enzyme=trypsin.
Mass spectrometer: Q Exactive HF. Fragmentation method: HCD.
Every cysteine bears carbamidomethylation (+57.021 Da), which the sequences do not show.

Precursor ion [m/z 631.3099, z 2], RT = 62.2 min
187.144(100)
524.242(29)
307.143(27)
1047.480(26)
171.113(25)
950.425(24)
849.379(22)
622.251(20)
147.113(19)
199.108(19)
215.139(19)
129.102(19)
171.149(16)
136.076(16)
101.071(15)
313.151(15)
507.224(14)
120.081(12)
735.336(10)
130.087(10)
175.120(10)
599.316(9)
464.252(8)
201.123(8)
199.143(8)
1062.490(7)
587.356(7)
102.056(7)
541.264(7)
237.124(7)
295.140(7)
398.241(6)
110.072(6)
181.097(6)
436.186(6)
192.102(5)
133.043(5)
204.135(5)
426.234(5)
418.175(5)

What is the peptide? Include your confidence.
TLPTNIDAECK
Estimated confidence: secure

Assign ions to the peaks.
102.056  immonium E
129.102  y1-H2O
130.087  y1-NH3
133.043  immonium C(cam)
147.113  y1
171.113  internal PT-CO
181.097  internal PT-H2O
187.144  a2
199.108  internal PT
215.139  b2
295.140  internal PTN-H2O
307.143  y2
313.151  internal PTN
418.175  y3-H2O
426.234  internal LPTN
436.186  y3
507.224  y4
524.242  y9^2+
541.264  internal PTNID
622.251  y5
735.336  y6
849.379  y7
950.425  y8
1047.480  y9

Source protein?
Polypeptide N-acetylgalactosaminyltransferase 5 (gly-5, Q95ZJ1, Caenorhabditis elegans), residues 156 to 166.

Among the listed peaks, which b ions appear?
b2.

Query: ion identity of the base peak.
The ion at m/z 187.144 is a2, corresponding to the first 2 residues (TL), charge 1+, minus CO.

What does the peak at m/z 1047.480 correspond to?
Peak at m/z 1047.480, assigned y9: the last 9 residues (PTNIDAECK), charge 1+.